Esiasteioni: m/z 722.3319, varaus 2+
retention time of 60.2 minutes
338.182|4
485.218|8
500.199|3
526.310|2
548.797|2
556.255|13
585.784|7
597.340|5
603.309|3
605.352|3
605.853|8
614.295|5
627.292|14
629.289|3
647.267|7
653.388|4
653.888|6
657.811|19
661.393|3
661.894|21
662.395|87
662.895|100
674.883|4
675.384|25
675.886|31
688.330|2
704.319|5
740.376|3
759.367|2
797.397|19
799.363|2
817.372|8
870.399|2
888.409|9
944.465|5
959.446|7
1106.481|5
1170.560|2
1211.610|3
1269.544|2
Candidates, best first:
1. [Acetyl]-SSGPEFGLAAM[Oxidation]YR (0.99)
Monoisotopic mass: 1442.6500 Da
Explained intensity: 31%
Backbone bonds with an ion: 11 of 12
Residues the ladder does not order: P4-E5
Ions assigned:
ion	m/z
y2	338.182
y3	485.218
y4	556.255
y5	627.292
y6	740.376
y7	797.397
y8	944.465
y10	1170.560
y10^2+	585.784
y11^2+	614.295
y12^2+	657.811
b5	500.199
b6	647.267
b8	817.372
b9	888.409
b10	959.446
b11	1106.481
b12	1269.544
b8-18	799.363
b9-18	870.399

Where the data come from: Experimental condition: organism: Acanthamoeba castellanii; extract: acid-extracted histones. Protease for the digest: trypsin. Instrument and fragmentation method: Orbitrap Fusion Lumos, CID.